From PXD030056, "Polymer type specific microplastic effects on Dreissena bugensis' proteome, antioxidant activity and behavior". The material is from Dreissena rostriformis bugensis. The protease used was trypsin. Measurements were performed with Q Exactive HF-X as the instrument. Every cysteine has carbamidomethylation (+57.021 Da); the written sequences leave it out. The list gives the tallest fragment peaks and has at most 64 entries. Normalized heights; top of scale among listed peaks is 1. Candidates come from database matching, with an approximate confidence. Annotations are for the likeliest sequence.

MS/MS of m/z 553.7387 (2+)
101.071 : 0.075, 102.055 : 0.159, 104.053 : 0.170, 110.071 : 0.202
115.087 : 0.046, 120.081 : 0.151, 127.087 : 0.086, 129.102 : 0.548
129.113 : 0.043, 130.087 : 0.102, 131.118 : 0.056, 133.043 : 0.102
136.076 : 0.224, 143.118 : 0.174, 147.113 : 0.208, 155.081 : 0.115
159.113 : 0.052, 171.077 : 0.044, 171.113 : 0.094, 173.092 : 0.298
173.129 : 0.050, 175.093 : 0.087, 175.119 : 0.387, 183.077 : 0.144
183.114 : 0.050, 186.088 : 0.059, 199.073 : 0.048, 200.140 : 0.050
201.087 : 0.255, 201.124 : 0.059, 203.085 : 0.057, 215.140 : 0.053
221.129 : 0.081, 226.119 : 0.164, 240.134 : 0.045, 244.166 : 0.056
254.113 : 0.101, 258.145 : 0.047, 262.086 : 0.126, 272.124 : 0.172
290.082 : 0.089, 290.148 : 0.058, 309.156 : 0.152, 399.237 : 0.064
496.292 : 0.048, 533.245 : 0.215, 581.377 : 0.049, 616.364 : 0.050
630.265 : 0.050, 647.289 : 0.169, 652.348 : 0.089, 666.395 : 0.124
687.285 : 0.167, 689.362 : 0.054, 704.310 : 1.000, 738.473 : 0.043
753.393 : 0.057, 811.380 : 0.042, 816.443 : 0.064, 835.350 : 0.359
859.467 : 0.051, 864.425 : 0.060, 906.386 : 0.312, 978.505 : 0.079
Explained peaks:
y1 +R 175.119
y2 +D 290.148
y4 +GW 533.245
y5 +N 647.289
y6 +G 704.310
y7 +M 835.350
y8 +A 906.386
b2 +EA 201.087
b3 +A 272.124
y5-NH3 630.265
y6-NH3 687.285
b2-H2O 183.077
b3-H2O 254.113
a1 102.055
a2 173.092
int. AM 203.085
imm(M) 104.053
imm(R) 129.113
Candidate: EAAMGNGWDR, 99%
Elemental formula: C45H67N15O16S; Monoisotopic mass: 1105.4611 Da; Precursor mass error: +1.6 ppm; Share of listed intensity explained: 49%; From protein: Choline/carnitine acyltransferase domain-containing protein (DPMN_118172, A0A9D4JQV2); Location: 569-578; Precursor neutral mass: 1105.463 Da